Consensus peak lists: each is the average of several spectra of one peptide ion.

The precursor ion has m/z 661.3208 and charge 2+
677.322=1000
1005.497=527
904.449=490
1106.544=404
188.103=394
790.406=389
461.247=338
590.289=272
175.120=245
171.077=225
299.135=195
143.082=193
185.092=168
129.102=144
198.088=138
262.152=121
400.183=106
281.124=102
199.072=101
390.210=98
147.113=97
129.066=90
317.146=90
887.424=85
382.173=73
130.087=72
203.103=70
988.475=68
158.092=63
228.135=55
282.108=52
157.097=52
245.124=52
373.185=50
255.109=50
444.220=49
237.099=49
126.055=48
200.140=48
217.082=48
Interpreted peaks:
- 175.12: y1+ +R
- 262.15: y2+ +S
- 390.21: y3+ +Q
- 461.25: y4+ +A
- 590.29: y5+ +E
- 677.32: y6+ +S
- 790.41: y7+ +L
- 904.45: y8+ +N
- 1005.50: y9+ +T
- 1106.54: y10+ +T
- 317.15: b3+ +NTT
- 158.09: y1-NH3+
- 245.12: y2-NH3+
- 373.19: y3-NH3+
- 444.22: y4-NH3+
- 887.42: y8-NH3+
- 988.48: y9-NH3+
- 198.09: b2-H2O+
- 199.07: b2-NH3+
- 299.14: b3-H2O+
- 400.18: b4-H2O+
- 188.10: a2+
- 185.09: internal TT-H2O
- 200.14: internal NL-CO
- 203.10: internal TT
- 217.08: internal SE
- 228.14: internal NL
Hits:
  NTTTNLSEAQSR (secure, 99%)
Share of listed intensity explained: 82%
Cleavages seen: 10 of 11
Protein match: Flagellin (fliC, P04949)
Organism: Escherichia coli
Stretches of unproven order: N1-T2

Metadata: Derived from Escherichia coli. Fragmentation was carried out by HCD.